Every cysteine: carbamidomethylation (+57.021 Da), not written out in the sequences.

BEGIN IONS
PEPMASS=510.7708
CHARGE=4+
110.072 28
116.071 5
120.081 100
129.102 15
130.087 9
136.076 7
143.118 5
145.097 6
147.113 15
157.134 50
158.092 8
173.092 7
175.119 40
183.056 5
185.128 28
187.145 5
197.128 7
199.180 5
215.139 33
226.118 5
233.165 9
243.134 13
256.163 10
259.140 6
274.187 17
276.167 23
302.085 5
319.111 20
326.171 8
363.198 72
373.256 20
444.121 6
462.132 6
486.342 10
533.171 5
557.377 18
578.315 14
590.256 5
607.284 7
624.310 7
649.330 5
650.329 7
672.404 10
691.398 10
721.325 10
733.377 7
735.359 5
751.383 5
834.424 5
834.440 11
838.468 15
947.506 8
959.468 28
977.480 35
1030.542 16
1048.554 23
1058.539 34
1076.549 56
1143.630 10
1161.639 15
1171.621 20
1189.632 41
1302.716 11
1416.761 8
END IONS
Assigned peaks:
110.072 Imm-H
120.081 Imm-F
158.092 y1-NH3
175.119 y1
215.139 a2
243.134 b2
259.140 y2-NH3
276.167 y2
326.171 b3-H2O
363.198 y3
607.284 y5-NH3
624.310 y5
721.325 y6-NH3
733.377 b6-H2O
751.383 b6
959.468 b8-H2O
977.480 b8
1048.554 a9
1058.539 b9-H2O
1076.549 b9
1161.639 a10
1171.621 b10-H2O
1189.632 b10
1302.716 b11
1416.761 b12
Candidates:
1) EITNHRPEVILNNFSTR (confident, 99%)
Chemical formula: C88H142N28O28
Calculated monoisotopic mass: 2039.0548 Da
Explained intensity: 60%
Neutral mass: 2039.054 Da

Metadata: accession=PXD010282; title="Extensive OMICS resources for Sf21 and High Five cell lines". The study's record names Spodoptera frugiperda and Trichoplusia ni. Sample conditions: strain: Sf21; material: cells; extract: tryptic peptides, high pH reversed-phase prefractionated; method: MaxQuant Andromeda peak list, HCD FTMS. The digest was prepared with trypsin. Processing: isotope clusters collapsed and converted to charge 1; other peaks left as measured.